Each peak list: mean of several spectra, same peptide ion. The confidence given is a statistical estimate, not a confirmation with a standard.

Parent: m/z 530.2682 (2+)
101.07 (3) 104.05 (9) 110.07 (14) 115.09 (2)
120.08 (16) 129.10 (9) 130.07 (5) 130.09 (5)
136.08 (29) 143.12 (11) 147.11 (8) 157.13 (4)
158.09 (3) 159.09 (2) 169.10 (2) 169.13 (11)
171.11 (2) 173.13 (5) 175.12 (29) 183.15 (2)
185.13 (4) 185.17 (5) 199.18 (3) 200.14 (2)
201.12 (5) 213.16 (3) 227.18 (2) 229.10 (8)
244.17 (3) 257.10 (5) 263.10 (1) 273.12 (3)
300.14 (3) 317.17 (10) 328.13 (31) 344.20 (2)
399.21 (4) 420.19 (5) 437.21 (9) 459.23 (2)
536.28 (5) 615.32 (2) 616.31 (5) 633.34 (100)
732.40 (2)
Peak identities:
mz,ion
120.08,Imm-F
143.12,internal-AV-CO
157.13,internal-IA-CO
158.09,y1-NH3
171.11,internal-AV
175.12,y1
185.13,internal-IA
229.10,a2
257.10,b2
263.10,internal-FD
273.12,y2-NH3
300.14,a3
317.17,y5++
328.13,b3
344.20,internal-PVF
420.19,y3-NH3
437.21,y3
459.23,internal-PVFD
536.28,y4
615.32,y5-H2O
616.31,y5-NH3
633.34,y5
732.40,y6
Matches:
#1 C(+39.99)IAVPVFDR (confident, 99%)
PTMs: cyclised carbamidomethylation on C1
Calculated mass: 1058.5219 Da
Source protein: HTH-type transcriptional regulator KdgR (kdgR, P76268)
Protein's organism: Escherichia coli

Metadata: Sampled organism(s): Escherichia coli. These are HCD spectra.